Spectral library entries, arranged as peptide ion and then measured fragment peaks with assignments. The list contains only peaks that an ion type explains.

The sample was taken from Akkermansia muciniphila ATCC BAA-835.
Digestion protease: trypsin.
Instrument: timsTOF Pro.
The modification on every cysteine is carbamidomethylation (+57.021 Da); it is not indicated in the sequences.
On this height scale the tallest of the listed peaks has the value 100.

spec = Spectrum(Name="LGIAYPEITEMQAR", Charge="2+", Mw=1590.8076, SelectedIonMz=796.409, mz=np.array([284.195, 327.238, 348.190, 355.233, 374.213, 405.213, 490.302, 500.282, 505.260, 518.295, 634.298, 718.311, 735.343, 848.428, 977.475, 1074.522, 1237.586, 1308.607, 1478.720, 1591.811]), rel_int=np.array([10, 3, 3, 21, 2, 31, 41, 3, 3, 41, 5, 3, 7, 9, 4, 100, 27, 5, 4, 95]), assignment=["b3", "a4", "int IAY", "b4", "y3", "int GIAY", "a5", "b5-H2O", "y4", "b5", "y5", "y6-NH3", "y6", "y7", "y8", "y9", "y10", "y11", "y13", "parent"])
How sure: 0.99

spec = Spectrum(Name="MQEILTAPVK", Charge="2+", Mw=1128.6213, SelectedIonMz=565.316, mz=np.array([243.078, 258.110, 260.106, 343.234, 356.217, 372.121, 389.149, 414.270, 474.237, 485.203, 499.796, 502.229, 515.318, 556.803, 610.391, 615.322, 628.400, 741.484, 852.517, 870.527, 980.570, 981.559, 998.581, 1129.629]), rel_int=np.array([13, 6, 19, 51, 4, 11, 48, 40, 4, 6, 10, 12, 47, 10, 8, 7, 92, 44, 3, 100, 35, 19, 15, 28]), assignment=["b2-NH3", "int QE", "b2", "y3", "int EIL", "b3-NH3", "b3", "y4", "a4", "b4-NH3", "y9(2+)", "b4", "y5", "parent-NH3(2+)", "y6-H2O", "b5", "y6", "y7", "y8-H2O", "y8", "y9-H2O", "y9-NH3", "y9", "parent"])
How sure: 0.99

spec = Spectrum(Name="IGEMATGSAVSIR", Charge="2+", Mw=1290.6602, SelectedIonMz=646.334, mz=np.array([300.156, 358.212, 375.236, 389.148, 403.201, 431.191, 474.235, 474.301, 484.221, 496.760, 502.232, 545.337, 552.277, 580.788, 585.266, 603.276, 632.368, 660.290, 689.393, 772.428, 790.438, 800.354, 843.472, 861.476, 974.509, 975.494, 992.516, 1178.579, 1291.663]), rel_int=np.array([36, 2, 10, 12, 8, 8, 12, 7, 2, 3, 20, 15, 5, 4, 11, 11, 17, 5, 81, 5, 92, 3, 4, 63, 5, 2, 19, 15, 100]), assignment=["b3", "y3-NH3", "y3", "int GEMA", "a4", "b4", "a5", "y4", "b5-H2O", "y10(2+)", "b5", "y5", "y11-H2O(2+)", "y12-H2O(2+)", "b6-H2O", "b6", "y6", "b7", "y7", "y8-H2O", "y8", "b9-H2O", "y9-H2O", "y9", "y10-H2O", "y10-NH3", "y10", "y12", "parent"])
How sure: 0.99

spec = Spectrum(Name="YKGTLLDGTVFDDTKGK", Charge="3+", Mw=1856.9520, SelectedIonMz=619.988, mz=np.array([272.160, 332.226, 433.276, 455.234, 466.247, 479.178, 563.312, 663.328, 774.896, 791.425, 810.394, 848.453, 931.489, 949.497, 1566.794]), rel_int=np.array([18, 9, 8, 13, 10, 8, 8, 50, 20, 17, 100, 15, 22, 10, 65]), assignment=["int GTL", "y3", "y4", "y8(2+)", "b9-H2O(2+)", "int FDDT", "b5", "y6", "y15-H2O(2+)", "b7", "y7", "b8", "b9-H2O", "b9", "y15"])
How sure: 0.99